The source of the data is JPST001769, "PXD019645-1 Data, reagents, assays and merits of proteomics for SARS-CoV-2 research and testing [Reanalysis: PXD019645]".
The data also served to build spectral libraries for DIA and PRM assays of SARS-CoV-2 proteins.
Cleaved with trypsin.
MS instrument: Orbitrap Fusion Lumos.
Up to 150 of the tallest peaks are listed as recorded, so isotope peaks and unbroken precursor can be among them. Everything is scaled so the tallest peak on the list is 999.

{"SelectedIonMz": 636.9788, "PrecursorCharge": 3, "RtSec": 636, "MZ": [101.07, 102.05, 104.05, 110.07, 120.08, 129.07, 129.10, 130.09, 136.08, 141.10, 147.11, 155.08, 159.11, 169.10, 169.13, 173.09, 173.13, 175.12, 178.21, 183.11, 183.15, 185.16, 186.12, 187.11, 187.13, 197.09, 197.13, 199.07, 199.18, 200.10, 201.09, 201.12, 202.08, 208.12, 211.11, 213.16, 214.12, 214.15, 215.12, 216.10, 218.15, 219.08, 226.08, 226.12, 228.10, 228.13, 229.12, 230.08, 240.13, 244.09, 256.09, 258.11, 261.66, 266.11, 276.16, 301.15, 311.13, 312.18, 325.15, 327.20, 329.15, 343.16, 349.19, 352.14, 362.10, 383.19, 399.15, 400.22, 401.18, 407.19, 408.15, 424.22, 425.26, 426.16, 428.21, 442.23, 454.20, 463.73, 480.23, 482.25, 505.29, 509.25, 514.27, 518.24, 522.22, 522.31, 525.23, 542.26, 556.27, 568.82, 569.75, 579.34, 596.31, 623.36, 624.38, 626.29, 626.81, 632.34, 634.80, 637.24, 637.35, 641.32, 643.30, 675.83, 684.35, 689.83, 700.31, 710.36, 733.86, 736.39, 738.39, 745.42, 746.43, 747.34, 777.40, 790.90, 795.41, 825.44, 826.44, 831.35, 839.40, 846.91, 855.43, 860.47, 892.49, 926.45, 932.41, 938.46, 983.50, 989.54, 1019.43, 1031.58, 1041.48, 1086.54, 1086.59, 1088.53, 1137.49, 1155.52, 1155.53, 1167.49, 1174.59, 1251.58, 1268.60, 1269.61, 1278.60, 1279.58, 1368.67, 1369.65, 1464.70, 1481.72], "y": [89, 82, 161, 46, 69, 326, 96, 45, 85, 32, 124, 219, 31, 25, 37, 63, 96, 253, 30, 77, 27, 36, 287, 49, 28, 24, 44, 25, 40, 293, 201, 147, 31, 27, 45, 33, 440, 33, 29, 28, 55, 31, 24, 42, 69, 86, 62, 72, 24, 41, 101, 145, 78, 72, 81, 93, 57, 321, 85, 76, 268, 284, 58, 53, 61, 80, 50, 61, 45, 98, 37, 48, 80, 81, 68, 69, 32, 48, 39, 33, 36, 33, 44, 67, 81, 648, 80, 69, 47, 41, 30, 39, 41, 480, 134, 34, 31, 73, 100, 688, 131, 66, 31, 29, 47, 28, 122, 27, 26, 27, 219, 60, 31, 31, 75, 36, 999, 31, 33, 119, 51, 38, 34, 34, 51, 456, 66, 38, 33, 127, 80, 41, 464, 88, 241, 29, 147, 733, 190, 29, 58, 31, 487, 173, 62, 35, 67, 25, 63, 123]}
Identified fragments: 175.12 [y1 +R]; 312.18 [y2 +H]; 425.26 [y3 +L]; 522.31 [y4 +P]; 261.66 [y4++]; 623.36 [y5 +T]; 738.39 [y6 +D]; 795.41 [y7 +G]; 926.45 [y8 +M]; 463.73 [y8++]; 1041.48 [y9 +D]; 1155.52 [y10 +N]; 1268.60 [y11 +L]; 634.80 [y11++]; 684.35 [y12++ +V]; 1481.72 [y13 +N]; 129.07 [b2 +AG]; 200.10 [b3 +A]; 329.15 [b4 +E]; 428.21 [b5 +V]; 542.26 [b6 +N]; 641.32 [b7 +V]; 505.29 [y4-NH3]; 777.40 [y7-H2O]; 569.75 [y10-NH3++]; 1251.58 [y11-NH3]; 626.29 [y11-NH3++]; 675.83 [y12-NH3++]; 1464.70 [y13-NH3]; 846.91 [y15-NH3++]; 311.13 [b4-H2O]; 525.23 [b6-NH3]; 101.07 [a2]; 301.15 [a4]; 400.22 [a5]; 173.09 [int AE-CO]; 185.16 [int VL-CO]; 186.12 [int VN-CO]; 201.09 [int AE]; 201.12 [int EV-CO]; 202.08 [int ND-CO]; 211.11 [int EV-H2O]; 213.16 [int VL]; 214.12 [int VN]; 228.13 [int LN]; 229.12 [int EV]; 230.08 [int ND]; 258.11 [int GAE]; 325.15 [int EVN-H2O]; 327.20 [int NVL]; 343.16 [int EVN]; 442.23 [int EVNV]; 102.05 [imm E]; 104.05 [imm M]; 110.07 [imm H]; 187.13 [int VN-CO isotope]; 215.12 [int VN isotope]; 1269.61 [y11 isotope]
ID: AGAEVNVLNDMGDTPLHR
Estimated confidence: almost certain
Calculated monoisotopic mass: 1907.9160 Da; Precursor mass error: -0.7 ppm; Explained intensity: 62%; Bonds covered: 16 of 17; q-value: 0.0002; Precursor neutral mass: 1907.915 Da; Order taken from the database: A1-G2